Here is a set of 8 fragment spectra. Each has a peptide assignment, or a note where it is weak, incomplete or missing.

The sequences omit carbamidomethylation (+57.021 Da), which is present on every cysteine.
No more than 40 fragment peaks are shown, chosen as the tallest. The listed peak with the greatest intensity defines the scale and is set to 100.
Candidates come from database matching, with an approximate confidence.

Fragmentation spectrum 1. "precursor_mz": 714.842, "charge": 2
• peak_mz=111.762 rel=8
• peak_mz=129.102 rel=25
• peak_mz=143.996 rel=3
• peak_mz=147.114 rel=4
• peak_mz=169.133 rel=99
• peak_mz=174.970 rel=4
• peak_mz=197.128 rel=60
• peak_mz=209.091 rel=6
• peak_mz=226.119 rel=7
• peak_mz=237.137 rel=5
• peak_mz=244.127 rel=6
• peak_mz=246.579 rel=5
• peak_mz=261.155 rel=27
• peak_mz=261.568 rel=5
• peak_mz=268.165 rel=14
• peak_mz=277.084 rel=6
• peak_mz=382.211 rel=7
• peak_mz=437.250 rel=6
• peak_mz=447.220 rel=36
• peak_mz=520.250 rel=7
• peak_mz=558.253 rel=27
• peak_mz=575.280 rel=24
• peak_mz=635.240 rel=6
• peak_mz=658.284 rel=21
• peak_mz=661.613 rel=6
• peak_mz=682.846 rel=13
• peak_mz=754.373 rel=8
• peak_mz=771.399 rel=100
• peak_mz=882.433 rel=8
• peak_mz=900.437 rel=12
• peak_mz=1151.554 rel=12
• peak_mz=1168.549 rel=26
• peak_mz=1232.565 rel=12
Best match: PVANM(+15.99)EPVQGENK (0.99)
Modified residues: oxidation on M5
Monoisotopic mass: 1427.6715 Da
Cleavages seen: 9 of 12
Taxon: Homo sapiens
Precursor neutral mass: 1427.669 Da
Residues whose order the peaks leave open: P1-V2, P7-V8, G10-E11
Matched peaks: {"147.114": "y1", "261.155": "y2", "447.220": "y4", "575.280": "y5", "771.399": "y7", "900.437": "y8", "1232.565": "y11", "197.128": "b2", "268.165": "b3", "382.211": "b4", "658.284": "b6", "1168.549": "b11", "129.102": "y1-H2O", "244.127": "y2-NH3", "558.253": "y5-NH3", "754.373": "y7-NH3", "882.433": "y8-H2O", "169.133": "a2", "682.846": "prec-CH4SO(2+)", "277.084": "int(M(+15.99)E)"}

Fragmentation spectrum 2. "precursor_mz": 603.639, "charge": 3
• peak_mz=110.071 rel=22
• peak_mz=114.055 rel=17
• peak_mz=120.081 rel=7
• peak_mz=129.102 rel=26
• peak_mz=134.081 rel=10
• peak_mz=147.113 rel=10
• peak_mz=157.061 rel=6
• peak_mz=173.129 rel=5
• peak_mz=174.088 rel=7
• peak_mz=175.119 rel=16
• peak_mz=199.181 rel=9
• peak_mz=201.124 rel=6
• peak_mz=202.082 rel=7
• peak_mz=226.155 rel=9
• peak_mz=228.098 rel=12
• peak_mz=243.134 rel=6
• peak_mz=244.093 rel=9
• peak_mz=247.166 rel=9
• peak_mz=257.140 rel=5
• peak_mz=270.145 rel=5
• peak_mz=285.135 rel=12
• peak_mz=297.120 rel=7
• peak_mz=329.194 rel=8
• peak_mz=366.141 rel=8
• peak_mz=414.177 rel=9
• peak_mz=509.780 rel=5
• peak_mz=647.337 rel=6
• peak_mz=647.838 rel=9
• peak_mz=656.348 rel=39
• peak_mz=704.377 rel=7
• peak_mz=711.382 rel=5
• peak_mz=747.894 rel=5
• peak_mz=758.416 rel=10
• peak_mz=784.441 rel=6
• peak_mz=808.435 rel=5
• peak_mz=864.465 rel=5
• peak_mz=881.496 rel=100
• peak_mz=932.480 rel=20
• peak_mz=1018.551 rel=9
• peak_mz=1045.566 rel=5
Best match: (+42.01)-ANSSIEFHPKPQQQR (0.99)
Modified residues: acetylation on the N-terminus
Monoisotopic mass: 1807.8965 Da
Cleavages seen: 10 of 14
Taxon: Homo sapiens
Precursor neutral mass: 1807.895 Da
Residues whose order the peaks leave open: E6-F7, P11-Q14
Matched peaks: {"175.119": "y1", "656.348": "y5", "784.441": "y6", "881.496": "y7", "1018.551": "y8", "509.780": "y8(2+)", "647.838": "y10(2+)", "704.377": "y11(2+)", "747.894": "y12(2+)", "114.055": "b1", "228.098": "b2", "864.465": "y7-NH3", "297.120": "b3-H2O", "173.129": "int(SI-CO)", "174.088": "int(NS-CO)", "201.124": "int(SI)", "202.082": "int(NS)", "226.155": "int(PK)", "243.134": "int(IE)", "257.140": "int(FH-CO)", "285.135": "int(FH)", "414.177": "int(EFH)", "110.071": "imm. H", "120.081": "imm. F"}

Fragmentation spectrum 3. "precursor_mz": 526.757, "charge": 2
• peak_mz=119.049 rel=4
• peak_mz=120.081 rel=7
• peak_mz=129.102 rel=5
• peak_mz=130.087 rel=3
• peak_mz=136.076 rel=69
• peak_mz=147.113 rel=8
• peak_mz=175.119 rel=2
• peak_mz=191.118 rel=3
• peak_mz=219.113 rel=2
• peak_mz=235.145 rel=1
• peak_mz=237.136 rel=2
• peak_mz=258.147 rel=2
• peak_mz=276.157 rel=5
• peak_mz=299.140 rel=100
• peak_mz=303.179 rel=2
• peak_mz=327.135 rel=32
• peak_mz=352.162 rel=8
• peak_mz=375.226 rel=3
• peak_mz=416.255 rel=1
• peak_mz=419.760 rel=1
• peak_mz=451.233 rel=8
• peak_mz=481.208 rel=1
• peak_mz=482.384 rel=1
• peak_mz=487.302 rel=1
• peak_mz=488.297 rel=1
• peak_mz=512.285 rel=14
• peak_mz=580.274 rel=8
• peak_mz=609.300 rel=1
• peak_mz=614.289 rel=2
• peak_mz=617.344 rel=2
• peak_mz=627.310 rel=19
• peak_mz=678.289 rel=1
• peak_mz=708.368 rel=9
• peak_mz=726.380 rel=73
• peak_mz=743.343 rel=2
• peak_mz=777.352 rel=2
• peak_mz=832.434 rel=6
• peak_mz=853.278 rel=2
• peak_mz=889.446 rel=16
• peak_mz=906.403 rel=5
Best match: YYVDHVEK (0.99)
Modified residues: none
Monoisotopic mass: 1051.4975 Da
Cleavages seen: 7 of 7
Taxon: Homo sapiens
Precursor neutral mass: 1051.499 Da
Residues whose order the peaks leave open: none
Matched peaks: {"147.113": "y1", "276.157": "y2", "375.226": "y3", "512.285": "y4", "627.310": "y5", "726.380": "y6", "889.446": "y7", "327.135": "b2", "678.289": "b5", "777.352": "b6", "906.403": "b7", "129.102": "y1-H2O", "130.087": "y1-NH3", "258.147": "y2-H2O", "609.300": "y5-H2O", "708.368": "y6-H2O", "299.140": "a2", "237.136": "int(HV)", "352.162": "int(VDH)", "451.233": "int(VDHV)", "481.208": "int(DHVE)", "136.076": "imm. Y"}

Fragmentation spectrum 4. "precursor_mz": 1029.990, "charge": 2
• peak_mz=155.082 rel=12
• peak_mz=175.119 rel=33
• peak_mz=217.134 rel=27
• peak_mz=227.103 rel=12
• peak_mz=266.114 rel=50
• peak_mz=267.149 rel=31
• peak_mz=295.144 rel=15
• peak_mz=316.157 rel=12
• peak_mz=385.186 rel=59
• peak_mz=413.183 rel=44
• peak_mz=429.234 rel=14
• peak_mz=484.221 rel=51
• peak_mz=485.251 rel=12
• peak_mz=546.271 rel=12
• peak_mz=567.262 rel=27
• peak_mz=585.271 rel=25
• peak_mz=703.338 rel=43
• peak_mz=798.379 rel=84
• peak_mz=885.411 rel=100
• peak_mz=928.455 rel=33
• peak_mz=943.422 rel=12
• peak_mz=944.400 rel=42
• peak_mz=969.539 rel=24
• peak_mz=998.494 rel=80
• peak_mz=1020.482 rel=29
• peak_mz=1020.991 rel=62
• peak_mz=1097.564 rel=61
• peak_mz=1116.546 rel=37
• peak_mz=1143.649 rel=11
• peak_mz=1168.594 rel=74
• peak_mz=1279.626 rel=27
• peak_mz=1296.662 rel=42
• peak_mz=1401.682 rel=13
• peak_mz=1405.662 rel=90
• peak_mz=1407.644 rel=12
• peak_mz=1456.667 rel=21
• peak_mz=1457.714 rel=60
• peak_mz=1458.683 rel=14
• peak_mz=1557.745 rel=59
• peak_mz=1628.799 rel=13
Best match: QGPFATCQAVLSPSEYFR via the M+1 peak (0.75); else Q(+0.98)GPFATCQAVLSPSEYFR (0.10)
The 1 Da shift has two readings: isotope or deamidation.
Taxon: Homo sapiens
Precursor neutral mass: 2057.965 Da (M+1 peak)
Matched peaks (first sequence): {"175.119": "y1", "485.251": "y3", "798.379": "y6", "885.411": "y7", "998.494": "y8", "1097.564": "y9", "1168.594": "y10", "1296.662": "y11", "1557.745": "y13", "1279.626": "y11-NH3", "266.114": "b3-NH3", "413.183": "b4-NH3", "484.221": "b5-NH3", "585.271": "b6-NH3", "944.400": "b9-NH3", "1020.482": "prec-H2O(2+)", "155.082": "int(GP)", "1020.991": "prec-H2O(2+)+i"}

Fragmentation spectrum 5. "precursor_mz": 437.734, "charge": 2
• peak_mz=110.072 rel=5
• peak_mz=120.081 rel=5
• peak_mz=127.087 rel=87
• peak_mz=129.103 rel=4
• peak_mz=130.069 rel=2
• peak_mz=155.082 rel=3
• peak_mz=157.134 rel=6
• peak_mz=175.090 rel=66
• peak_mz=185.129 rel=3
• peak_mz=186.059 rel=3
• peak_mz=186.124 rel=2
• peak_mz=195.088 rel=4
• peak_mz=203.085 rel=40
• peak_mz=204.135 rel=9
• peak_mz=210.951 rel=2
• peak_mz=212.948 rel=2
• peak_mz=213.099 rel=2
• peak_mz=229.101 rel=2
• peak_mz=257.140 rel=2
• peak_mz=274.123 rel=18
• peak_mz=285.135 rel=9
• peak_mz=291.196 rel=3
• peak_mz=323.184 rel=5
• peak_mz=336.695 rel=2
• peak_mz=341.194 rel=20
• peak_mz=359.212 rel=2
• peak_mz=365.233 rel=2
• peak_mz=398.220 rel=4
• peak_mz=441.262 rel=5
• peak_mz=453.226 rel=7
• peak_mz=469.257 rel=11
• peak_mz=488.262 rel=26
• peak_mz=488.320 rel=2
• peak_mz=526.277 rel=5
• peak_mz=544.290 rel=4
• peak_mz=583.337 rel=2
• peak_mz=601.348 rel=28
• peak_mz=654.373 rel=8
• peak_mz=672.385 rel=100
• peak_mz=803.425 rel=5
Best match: AMALFHGK (0.99)
Modified residues: none
Monoisotopic mass: 873.4531 Da
Cleavages seen: 6 of 7
Precursor neutral mass: 873.453 Da
Residues whose order the peaks leave open: G7-K8
Matched peaks: {"204.135": "y2", "341.194": "y3", "488.262": "y4", "601.348": "y5", "672.385": "y6", "336.695": "y6(2+)", "803.425": "y7", "203.085": "b2", "274.123": "b3", "129.103": "y1-H2O", "186.124": "y2-H2O", "323.184": "y3-H2O", "175.090": "a2", "157.134": "int(AL-CO)", "185.129": "int(AL)", "195.088": "int(HG)", "257.140": "int(FH-CO)", "285.135": "int(FH)", "398.220": "int(LFH)", "469.257": "int(ALFH)", "110.072": "imm. H", "120.081": "imm. F"}

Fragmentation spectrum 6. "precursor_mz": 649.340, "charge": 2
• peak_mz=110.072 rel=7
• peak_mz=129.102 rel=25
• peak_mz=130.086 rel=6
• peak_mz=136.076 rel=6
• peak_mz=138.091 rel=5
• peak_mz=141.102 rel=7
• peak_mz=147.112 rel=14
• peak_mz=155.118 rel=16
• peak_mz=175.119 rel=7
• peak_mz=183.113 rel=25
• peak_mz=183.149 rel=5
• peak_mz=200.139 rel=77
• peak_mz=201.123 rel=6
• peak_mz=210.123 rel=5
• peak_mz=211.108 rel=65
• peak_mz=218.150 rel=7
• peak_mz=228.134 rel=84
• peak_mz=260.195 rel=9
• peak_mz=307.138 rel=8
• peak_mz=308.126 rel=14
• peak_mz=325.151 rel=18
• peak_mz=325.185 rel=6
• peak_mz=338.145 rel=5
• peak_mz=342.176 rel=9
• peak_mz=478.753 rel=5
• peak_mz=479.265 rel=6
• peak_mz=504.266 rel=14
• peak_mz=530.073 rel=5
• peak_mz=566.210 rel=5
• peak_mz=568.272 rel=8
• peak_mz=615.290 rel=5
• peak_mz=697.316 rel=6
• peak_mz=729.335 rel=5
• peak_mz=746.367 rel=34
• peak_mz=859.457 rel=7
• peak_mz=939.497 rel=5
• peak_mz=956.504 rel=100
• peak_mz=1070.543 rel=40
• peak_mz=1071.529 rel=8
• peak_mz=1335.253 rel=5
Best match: NLNPLNQDELK (0.99)
Modified residues: none
Monoisotopic mass: 1296.6674 Da
Cleavages seen: 7 of 10
Taxon: Homo sapiens
Precursor neutral mass: 1296.665 Da
Residues whose order the peaks leave open: N1-L2, N6-Q7, D8-E9
Matched peaks: {"147.112": "y1", "260.195": "y2", "504.266": "y4", "746.367": "y6", "859.457": "y7", "956.504": "y8", "478.753": "y8(2+)", "1070.543": "y9", "228.134": "b2", "342.176": "b3", "129.102": "y1-H2O", "130.086": "y1-NH3", "729.335": "y6-NH3", "210.123": "b2-H2O", "211.108": "b2-NH3", "325.151": "b3-NH3", "200.139": "a2", "325.185": "int(LNP)", "568.272": "int(PLNQD)", "697.316": "int(PLNQDE)"}

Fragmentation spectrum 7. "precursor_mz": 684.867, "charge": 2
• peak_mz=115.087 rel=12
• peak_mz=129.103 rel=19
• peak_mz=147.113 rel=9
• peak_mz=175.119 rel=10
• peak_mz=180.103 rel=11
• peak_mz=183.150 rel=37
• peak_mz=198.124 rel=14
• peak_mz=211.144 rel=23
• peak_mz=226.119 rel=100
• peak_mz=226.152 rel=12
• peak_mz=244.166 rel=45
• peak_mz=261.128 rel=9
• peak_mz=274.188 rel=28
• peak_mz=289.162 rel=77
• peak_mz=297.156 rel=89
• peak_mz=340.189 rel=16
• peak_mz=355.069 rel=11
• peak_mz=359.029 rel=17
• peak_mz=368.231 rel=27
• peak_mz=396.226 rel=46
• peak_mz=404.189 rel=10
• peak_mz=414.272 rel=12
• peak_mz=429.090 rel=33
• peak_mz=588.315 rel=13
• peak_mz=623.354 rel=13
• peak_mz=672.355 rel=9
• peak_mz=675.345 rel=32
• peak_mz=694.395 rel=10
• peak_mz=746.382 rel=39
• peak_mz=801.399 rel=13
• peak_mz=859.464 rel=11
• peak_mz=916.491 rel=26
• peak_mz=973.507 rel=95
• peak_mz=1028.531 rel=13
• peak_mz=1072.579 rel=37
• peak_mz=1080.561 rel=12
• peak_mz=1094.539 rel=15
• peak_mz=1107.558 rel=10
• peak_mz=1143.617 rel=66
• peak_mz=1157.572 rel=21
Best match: PQAVGGLASALDNR (0.99)
Modified residues: none
Monoisotopic mass: 1367.7157 Da
Cleavages seen: 11 of 13
Taxon: Homo sapiens
Precursor neutral mass: 1367.719 Da
Residues whose order the peaks leave open: P1-Q2, A10-L11
Matched peaks: {"175.119": "y1", "289.162": "y2", "404.189": "y3", "588.315": "y5", "675.345": "y6", "746.382": "y7", "859.464": "y8", "916.491": "y9", "973.507": "y10", "1072.579": "y11", "1143.617": "y12", "226.119": "b2", "297.156": "b3", "396.226": "b4", "623.354": "b7", "694.395": "b8", "198.124": "a2", "368.231": "a4"}

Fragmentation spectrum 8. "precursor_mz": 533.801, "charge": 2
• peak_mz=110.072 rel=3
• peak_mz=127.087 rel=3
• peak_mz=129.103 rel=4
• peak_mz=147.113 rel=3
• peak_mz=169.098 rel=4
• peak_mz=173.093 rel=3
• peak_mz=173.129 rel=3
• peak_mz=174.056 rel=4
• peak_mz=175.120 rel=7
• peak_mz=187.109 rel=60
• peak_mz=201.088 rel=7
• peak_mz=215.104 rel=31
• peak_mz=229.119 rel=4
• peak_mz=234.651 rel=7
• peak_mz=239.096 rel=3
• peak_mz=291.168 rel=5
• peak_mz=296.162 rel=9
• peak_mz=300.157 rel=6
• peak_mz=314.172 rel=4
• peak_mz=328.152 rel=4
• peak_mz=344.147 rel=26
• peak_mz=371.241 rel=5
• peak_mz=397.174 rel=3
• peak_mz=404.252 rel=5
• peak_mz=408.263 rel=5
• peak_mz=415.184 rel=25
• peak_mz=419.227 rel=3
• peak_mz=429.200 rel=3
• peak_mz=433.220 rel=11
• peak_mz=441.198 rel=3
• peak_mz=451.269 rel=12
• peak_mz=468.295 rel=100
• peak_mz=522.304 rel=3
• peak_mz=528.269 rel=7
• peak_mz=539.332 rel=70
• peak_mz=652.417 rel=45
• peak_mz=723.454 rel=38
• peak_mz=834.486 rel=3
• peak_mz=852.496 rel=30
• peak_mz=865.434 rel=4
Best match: DVEALAPPVR (0.99)
Modified residues: none
Monoisotopic mass: 1065.5819 Da
Cleavages seen: 7 of 9
Taxon: Homo sapiens
Precursor neutral mass: 1065.587 Da
Residues whose order the peaks leave open: D1-V2, P8-V9
Matched peaks: {"175.120": "y1", "371.241": "y3", "468.295": "y4", "539.332": "y5", "652.417": "y6", "723.454": "y7", "852.496": "y8", "215.104": "b2", "344.147": "b3", "415.184": "b4", "528.269": "b5", "451.269": "y4-NH3", "522.304": "y5-NH3", "834.486": "y8-H2O", "397.174": "b4-H2O", "187.109": "a2", "169.098": "int(AP)", "173.093": "int(EA-CO)", "201.088": "int(EA)", "229.119": "int(VE)", "296.162": "int(EAL-H2O)", "300.157": "int(VEA)", "314.172": "int(EAL)"}

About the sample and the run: The sample was sourced from Homo sapiens. Tandem mass spectra were obtained by HCD.